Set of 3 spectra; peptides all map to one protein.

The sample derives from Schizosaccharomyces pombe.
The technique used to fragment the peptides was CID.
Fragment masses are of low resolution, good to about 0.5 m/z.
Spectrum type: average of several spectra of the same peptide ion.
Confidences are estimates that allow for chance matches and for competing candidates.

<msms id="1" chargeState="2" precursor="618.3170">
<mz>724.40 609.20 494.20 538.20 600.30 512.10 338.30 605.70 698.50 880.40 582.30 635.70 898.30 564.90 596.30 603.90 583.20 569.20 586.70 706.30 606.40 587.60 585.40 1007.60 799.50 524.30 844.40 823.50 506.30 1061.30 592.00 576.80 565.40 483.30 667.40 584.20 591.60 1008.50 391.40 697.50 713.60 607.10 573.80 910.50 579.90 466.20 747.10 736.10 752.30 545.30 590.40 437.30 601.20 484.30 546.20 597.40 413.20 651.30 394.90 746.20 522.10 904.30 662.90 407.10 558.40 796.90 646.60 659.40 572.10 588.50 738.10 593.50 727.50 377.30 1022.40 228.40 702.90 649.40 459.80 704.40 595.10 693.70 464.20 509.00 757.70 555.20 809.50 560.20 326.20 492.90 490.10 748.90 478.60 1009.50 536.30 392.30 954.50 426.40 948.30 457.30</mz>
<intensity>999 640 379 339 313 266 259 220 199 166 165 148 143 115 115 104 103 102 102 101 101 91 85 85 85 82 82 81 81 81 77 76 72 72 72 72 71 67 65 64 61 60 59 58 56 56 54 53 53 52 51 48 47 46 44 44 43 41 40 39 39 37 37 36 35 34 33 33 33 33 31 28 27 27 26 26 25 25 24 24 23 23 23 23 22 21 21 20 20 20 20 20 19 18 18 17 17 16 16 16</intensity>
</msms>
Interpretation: E[Glu->pyro-Glu]LTSVGETVYR
Estimated confidence: very high, 99%
Next best: none in contention
Peak labels:
b(3) 326.20
y(2) 338.30
b(4) 413.20
y(3) 437.30
b(5)-H2O 494.20
y(9)++ 506.30
b(5) 512.10
y(4) 538.20
b(6) 569.20
p-H2O++ 609.20
y(5)-H2O 649.40
y(5) 667.40
b(7) 698.50
y(6)-H2O 706.30
y(6) 724.40
b(8) 799.50
y(7) 823.50
b(9)-H2O 880.40
b(9) 898.30
y(8) 910.50
b(10) 1061.30

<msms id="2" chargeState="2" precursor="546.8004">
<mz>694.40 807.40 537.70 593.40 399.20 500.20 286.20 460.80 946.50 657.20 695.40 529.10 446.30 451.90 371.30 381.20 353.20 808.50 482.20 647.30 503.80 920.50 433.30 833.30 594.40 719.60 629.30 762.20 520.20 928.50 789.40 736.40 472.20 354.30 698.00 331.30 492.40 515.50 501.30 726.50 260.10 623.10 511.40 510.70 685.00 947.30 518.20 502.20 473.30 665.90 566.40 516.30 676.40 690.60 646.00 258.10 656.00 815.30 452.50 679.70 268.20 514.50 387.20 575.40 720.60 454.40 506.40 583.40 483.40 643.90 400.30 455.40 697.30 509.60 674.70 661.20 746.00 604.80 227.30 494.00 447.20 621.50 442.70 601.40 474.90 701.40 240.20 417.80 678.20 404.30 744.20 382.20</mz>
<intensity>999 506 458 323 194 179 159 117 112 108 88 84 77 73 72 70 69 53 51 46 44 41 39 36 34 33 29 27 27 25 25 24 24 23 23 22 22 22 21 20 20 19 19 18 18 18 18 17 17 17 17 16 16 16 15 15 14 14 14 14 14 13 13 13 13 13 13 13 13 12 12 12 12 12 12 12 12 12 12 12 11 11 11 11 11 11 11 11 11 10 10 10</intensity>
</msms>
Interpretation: GDIITFDALK
Estimated confidence: very high, 99%
Next best: none in contention
Peak labels:
b(3) 286.20
y(3) 331.30
a(4) 371.30
b(4)-H2O 381.20
b(4)-H2O iso1 382.20
b(4) 399.20
b(4) iso1 400.30
y(4) 446.30
y(4) iso1 447.20
y(8)++ 460.80
b(5)-H2O 482.20
b(5)-H2O iso1 483.40
b(5) 500.20
b(5) iso1 501.30
p-H2O++ 537.70
y(5) 593.40
y(5) iso1 594.40
b(6)-H2O 629.30
b(6) 647.30
y(6) 694.40
y(6) iso1 695.40
b(7) 762.20
y(7)-H2O 789.40
y(7) 807.40
y(7) iso1 808.50
b(8) 833.30
y(8) 920.50
b(9)-H2O 928.50
b(9) 946.50

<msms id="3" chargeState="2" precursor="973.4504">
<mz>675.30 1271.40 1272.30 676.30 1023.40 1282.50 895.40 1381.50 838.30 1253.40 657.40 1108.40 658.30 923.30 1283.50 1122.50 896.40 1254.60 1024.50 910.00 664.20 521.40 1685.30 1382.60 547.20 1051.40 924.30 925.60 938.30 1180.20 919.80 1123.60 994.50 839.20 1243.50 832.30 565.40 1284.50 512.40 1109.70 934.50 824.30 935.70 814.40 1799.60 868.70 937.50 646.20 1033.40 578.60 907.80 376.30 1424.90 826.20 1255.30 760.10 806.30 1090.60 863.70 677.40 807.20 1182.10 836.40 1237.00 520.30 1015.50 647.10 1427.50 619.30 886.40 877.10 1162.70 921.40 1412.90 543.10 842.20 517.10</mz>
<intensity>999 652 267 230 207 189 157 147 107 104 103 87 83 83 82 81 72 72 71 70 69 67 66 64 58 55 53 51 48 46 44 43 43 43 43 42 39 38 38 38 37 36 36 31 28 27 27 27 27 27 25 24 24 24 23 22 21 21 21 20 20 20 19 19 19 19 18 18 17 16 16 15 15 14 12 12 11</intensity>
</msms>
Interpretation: FSC[Carbamidomethyl]AVVC[Carbamidomethyl]VAGGYPGPYNK
Estimated confidence: very high, 99%
Next best: none in contention
Peak labels:
y(10)++ 512.40
b(5)-H2O 547.20
b(6)-H2O 646.20
y(6)-H2O 657.40
b(6) 664.20
y(6) 675.30
y(6) iso1 676.30
b(7)-H2O 806.30
b(7) 824.30
y(7) 838.30
y(7) iso1 839.20
y(8) 895.40
y(8) iso1 896.40
b(8) 923.30
b(8) iso1 924.30
b(9) 994.50
y(10) 1023.40
y(10) iso1 1024.50
b(10)-H2O 1033.40
b(10) 1051.40
b(11) 1108.40
y(11) 1122.50
y(11) iso1 1123.60
a(12) 1243.50
b(12)-H2O 1253.40
b(12)-H2O iso1 1254.60
b(12) 1271.40
b(12) iso1 1272.30
y(12) 1282.50
y(12) iso1 1283.50
y(13) 1381.50
y(13) iso1 1382.60
b(17) 1799.60

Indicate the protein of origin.
Bifunctional purine biosynthetic protein ADE1 (ade1, P20772).

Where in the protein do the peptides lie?
FSCAVVCVAGGYPGPYNK (335-352), GDIITFDALK (353-362), ELTSVGETVYR (753-763).

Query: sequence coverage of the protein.
The protein has 788 residues and they cover 39 of them (5%).